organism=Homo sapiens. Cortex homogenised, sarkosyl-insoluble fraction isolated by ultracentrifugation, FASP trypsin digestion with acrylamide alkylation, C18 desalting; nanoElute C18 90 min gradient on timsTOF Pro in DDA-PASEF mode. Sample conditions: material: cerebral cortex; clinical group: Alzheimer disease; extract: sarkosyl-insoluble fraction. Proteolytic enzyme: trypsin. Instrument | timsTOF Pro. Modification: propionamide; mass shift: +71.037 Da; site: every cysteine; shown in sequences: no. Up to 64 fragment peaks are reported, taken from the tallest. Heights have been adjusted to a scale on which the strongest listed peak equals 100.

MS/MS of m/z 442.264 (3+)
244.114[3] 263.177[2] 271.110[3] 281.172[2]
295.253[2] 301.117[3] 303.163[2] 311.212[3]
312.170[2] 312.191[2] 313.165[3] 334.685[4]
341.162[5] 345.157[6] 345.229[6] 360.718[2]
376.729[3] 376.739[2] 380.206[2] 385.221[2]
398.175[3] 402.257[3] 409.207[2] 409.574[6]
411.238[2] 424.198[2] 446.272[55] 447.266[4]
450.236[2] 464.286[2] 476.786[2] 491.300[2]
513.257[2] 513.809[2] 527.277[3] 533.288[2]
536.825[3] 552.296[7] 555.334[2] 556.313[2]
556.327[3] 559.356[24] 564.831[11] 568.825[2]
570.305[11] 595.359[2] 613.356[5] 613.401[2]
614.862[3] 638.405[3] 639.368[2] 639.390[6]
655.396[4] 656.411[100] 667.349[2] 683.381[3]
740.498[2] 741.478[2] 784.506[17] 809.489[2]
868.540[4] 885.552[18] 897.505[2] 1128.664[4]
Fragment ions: [(345.229, "y3 +IGR"), (446.272, "y4 +T"), (559.356, "y5 +I"), (656.411, "y6 +P"), (784.506, "y7 +K"), (885.552, "y8 +T"), (1128.664, "y10 +GW"), (564.831, "y10^2+"), (613.356, "y11^2+ +P"), (638.405, "y6-H2O"), (639.390, "y6-NH3"), (868.540, "y8-NH3"), (556.313, "y10-NH3^2+"), (312.191, "int(PIT)"), (341.162, "int(PGW)"), (345.157, "int(GWT)"), (570.305, "int(PGWTK)")]
Candidate peptides: {"VPGWTKPITIGR": "firm"}
Molecular formula: C62H101N17O15 | Monoisotopic mass: 1323.7663 Da | Bond coverage: 8 of 11 | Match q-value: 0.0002 | Source protein: Isocitrate dehydrogenase [NADP], mitochondrial (IDH2, P48735) | Taxon: Homo sapiens | Measured neutral mass: 1323.770 Da | Specificity: one end was not made by the enzyme | Order taken from the database: G3-W4, I10-R12